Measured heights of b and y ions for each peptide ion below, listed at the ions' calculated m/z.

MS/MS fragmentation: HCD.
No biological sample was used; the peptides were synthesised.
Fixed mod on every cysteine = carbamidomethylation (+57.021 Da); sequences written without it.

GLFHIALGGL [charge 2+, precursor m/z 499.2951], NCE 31
BEGIN PEAKS
132.102, 100 y1
171.113, 12 b2
189.123, 76 y2
246.145, 26 y3
359.229, 6 y4
430.266, 2 y5
455.240, 43 b4
568.324, 49 b5
639.361, 87 b6
680.409, 2 y7
752.445, 33 b7
809.467, 27 b8
827.477, 6 y8
866.488, 41 b9
END PEAKS

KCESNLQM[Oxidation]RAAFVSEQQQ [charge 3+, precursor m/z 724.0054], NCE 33
BEGIN PEAKS
147.076, 100 y1
275.135, 15 y2
289.133, 6 b2
403.194, 2 y3
418.175, 3 b3
505.208, 2 b4
582.268, 3 b9 2+
617.787, 4 b10 2+
619.250, 4 b5
653.306, 25 b11 2+
718.337, 8 y6
726.840, 37 b12 2+
732.334, 4 b6
776.374, 24 b13 2+
819.890, 12 b14 2+
833.404, 8 y14 2+
860.393, 3 b7
884.411, 12 b15 2+
948.441, 7 b16 2+
1012.470, 4 b17 2+
END PEAKS

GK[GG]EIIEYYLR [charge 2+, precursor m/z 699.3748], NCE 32
BEGIN PEAKS
175.119, 11 y1
288.203, 7 y2
300.167, 23 b2
372.190, 9 y5 2+
429.209, 28 b3
451.266, 13 y3
485.274, 7 y7 2+
542.293, 13 b4
614.330, 30 y4
655.377, 5 b5
670.864, 4 y9 2+
743.372, 52 y5
784.420, 2 b6
856.456, 78 y6
969.540, 63 y7
1098.583, 100 y8
END PEAKS

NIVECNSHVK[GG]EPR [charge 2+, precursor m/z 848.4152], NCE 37
BEGIN PEAKS
175.119, 28 y1
228.134, 77 b2
272.172, 100 y2
327.203, 27 b3
401.214, 14 y3
620.796, 16 y9 2+
643.352, 52 y4
734.852, 13 y11 2+
742.421, 45 y5
879.480, 31 y6
954.410, 11 b8
966.512, 27 y7
1080.554, 24 y8
1240.585, 39 y9
1369.628, 53 y10
1468.696, 38 y11
END PEAKS

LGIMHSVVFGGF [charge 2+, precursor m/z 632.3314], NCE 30
BEGIN PEAKS
166.086, 100 y1
171.113, 3 b2
223.108, 64 y2
280.129, 35 y3
284.197, 5 b3
427.198, 24 y4
552.296, 9 b5
639.328, 13 b6
738.397, 33 b7
837.465, 58 b8
984.534, 20 b9
1041.555, 19 b10
1098.576, 11 b11
END PEAKS

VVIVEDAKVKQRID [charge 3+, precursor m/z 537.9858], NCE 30
BEGIN PEAKS
134.045, 1 y1
199.144, 21 b2
312.228, 4 b3
403.230, 1 y3
479.296, 5 y8 2+
531.289, 2 y4
536.809, 5 y9 2+
601.330, 22 y10 2+
650.865, 41 y11 2+
659.383, 4 y5
707.407, 100 y12 2+
756.941, 14 y13 2+
758.452, 4 y6
886.547, 2 y7
1201.654, 1 y10
END PEAKS

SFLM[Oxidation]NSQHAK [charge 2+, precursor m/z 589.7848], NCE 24
BEGIN PEAKS
147.113, 17 y1
218.150, 16 y2
235.108, 45 b2
348.192, 19 b3
355.209, 15 y3
416.193, 15 y7 2+
472.735, 100 y8 2+
483.267, 3 y4
495.227, 12 b4
546.269, 17 y9 2+
570.299, 12 y5
609.270, 2 b5
684.342, 34 y6
831.378, 50 y7
944.462, 37 y8
961.420, 12 b8
1032.457, 13 b9
END PEAKS

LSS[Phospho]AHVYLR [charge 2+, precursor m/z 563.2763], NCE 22
BEGIN PEAKS
175.119, 27 y1
201.123, 15 b2
288.203, 15 y2
344.200, 15 y5 2+
368.122, 15 b3
379.719, 40 y6 2+
451.266, 76 y3
463.218, 100 y7 2+
506.734, 76 y8 2+
550.335, 66 y4
576.218, 30 b5
675.286, 39 b6
687.394, 69 y5
758.431, 56 y6
838.349, 10 b7
925.429, 15 y7
951.434, 16 b8
1012.461, 7 y8
END PEAKS

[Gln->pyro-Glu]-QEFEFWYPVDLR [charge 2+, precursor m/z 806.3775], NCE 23
BEGIN PEAKS
175.119, 2 y1
288.203, 11 y2
388.150, 18 b3
403.230, 6 y3
502.298, 2 y4
517.193, 51 b4
548.285, 3 y8 2+
599.351, 100 y5
664.261, 51 b5
686.340, 1 y10 2+
762.414, 76 y6
850.341, 35 b6
948.494, 42 y7
1013.404, 5 b7
1095.562, 17 y8
END PEAKS